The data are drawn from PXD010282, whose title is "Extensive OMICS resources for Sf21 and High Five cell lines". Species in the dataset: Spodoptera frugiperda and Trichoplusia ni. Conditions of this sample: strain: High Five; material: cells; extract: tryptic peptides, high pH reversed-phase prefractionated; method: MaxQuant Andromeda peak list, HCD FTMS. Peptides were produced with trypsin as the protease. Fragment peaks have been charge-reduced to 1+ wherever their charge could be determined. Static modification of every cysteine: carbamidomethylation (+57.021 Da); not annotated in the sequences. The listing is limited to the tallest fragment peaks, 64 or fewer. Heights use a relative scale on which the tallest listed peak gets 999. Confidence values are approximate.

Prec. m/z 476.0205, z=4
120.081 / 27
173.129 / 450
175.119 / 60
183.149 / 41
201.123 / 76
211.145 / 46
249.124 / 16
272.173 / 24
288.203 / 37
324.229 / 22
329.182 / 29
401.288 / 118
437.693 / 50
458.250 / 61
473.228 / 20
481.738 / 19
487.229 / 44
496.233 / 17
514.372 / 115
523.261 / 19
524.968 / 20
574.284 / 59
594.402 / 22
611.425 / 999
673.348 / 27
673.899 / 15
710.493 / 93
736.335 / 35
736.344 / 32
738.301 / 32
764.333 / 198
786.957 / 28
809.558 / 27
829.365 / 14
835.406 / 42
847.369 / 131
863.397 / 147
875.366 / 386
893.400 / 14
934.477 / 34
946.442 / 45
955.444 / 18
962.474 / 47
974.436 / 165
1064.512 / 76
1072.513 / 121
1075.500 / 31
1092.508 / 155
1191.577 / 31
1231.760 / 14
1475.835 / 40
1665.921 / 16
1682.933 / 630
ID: SIQPEDREHVVPLILR
Estimated confidence: 60%
Other candidates: SIQPEDREHVVPIILR, probability 35%
Mass alone cannot separate the I and L versions.
Annotation under the best match:
173.129,a2+
175.119,y1+
183.149,internal PL-CO
201.123,b2+
211.145,internal PL
288.203,y2+
324.229,internal PLI
329.182,b3+
401.288,y3+
514.372,y4+
524.968,y13+++
594.402,y5-NH3+
611.425,y5+
673.899,y11++
710.493,y6+
764.333,internal PEDREH
809.558,y7+
955.444,b8+
1064.512,a9+
1092.508,b9+
1191.577,b10+
1231.760,y10+
1475.835,y12+
1682.933,y14-H2O+